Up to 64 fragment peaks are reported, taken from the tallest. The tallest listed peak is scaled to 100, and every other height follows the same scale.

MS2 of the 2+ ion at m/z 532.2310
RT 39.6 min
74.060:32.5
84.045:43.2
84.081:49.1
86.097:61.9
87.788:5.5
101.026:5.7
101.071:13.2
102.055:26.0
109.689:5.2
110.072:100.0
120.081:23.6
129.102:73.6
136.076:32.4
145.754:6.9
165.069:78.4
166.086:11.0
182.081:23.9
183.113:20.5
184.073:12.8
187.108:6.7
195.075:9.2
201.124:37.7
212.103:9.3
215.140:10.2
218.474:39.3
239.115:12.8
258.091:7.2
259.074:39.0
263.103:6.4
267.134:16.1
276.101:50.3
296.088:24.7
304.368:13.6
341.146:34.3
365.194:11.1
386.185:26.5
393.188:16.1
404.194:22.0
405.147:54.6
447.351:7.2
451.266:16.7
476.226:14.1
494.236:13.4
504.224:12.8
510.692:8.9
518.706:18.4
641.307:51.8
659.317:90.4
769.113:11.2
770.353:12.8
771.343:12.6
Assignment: M[Oxidation]QEPSAHTF
Assignment confidence: 0.99
Lower-ranked matches: none found
PTMs: oxidation on M1
Calculated mass: 1062.4440 Da
Error: +3.2 ppm
Matched intensity: 52%
Bonds covered: 5 of 8
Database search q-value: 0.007
Precursor neutral mass: 1062.447 Da
Order taken from the database: M1-Q2, P4-A6
Matched peaks:
- Imm-H, 110.072
- y6, 659.317
- b3, 405.147
- y6-H2O, 641.307
- b2, 276.101
- Imm-E-H2O, 84.045
- b2-NH3, 259.074
- b3-CH4SO, 341.146
- Imm-T, 74.060
- y3-H2O, 386.185
- Imm-E, 102.055
- Imm-F, 120.081
- y3, 404.194
- y2, 267.134
- internal PSAH, 393.188
- internal PSAHT, 494.236
- Imm-Q, 101.071
- y7-H2O, 770.353
- y1, 166.086
- b2-CH4SO, 212.103
- b2-H2O, 258.091

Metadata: The sample is from Homo sapiens. The sample: extract: MHC class I immunoprecipitated peptides. The experiment did not involve protease digestion of the sample. Source instrument: orbitrap.